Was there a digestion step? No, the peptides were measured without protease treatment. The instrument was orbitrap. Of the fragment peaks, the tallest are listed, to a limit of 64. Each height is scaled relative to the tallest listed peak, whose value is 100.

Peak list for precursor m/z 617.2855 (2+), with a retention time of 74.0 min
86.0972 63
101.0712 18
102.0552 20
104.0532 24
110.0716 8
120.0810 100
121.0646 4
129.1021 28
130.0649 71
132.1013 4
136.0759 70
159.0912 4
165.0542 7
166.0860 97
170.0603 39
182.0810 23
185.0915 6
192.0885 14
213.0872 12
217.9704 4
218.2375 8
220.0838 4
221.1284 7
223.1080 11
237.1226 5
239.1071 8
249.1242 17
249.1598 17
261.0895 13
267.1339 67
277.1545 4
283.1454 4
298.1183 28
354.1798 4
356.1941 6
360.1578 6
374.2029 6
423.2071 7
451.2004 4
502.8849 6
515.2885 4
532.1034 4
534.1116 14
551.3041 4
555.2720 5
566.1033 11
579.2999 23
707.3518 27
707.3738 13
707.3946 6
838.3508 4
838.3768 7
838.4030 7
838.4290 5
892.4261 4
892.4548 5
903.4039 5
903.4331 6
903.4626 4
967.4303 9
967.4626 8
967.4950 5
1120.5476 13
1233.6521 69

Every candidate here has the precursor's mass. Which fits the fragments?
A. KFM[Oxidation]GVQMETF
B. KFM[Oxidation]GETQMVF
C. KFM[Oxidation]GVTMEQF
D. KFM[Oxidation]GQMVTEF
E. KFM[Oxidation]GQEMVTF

KFM[Oxidation]GVQMETF, labeled A.

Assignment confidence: almost certain
Fragment annotation:
m/z 101.0712: Imm-Q
m/z 102.0552: Imm-E
m/z 104.0532: Imm-M
m/z 120.0810: Imm-F
m/z 166.0860: y1+
m/z 249.1242: y2-H2O+
m/z 267.1339: y2+
m/z 354.1798: b6++
m/z 423.2071: b3+
m/z 451.2004: internal FM[Oxidation]GV
m/z 551.3041: a5+
m/z 579.2999: b5+
m/z 707.3518: b6+
m/z 838.4030: b7+
m/z 903.4331: b8-CH4SO+
m/z 967.4303: b8+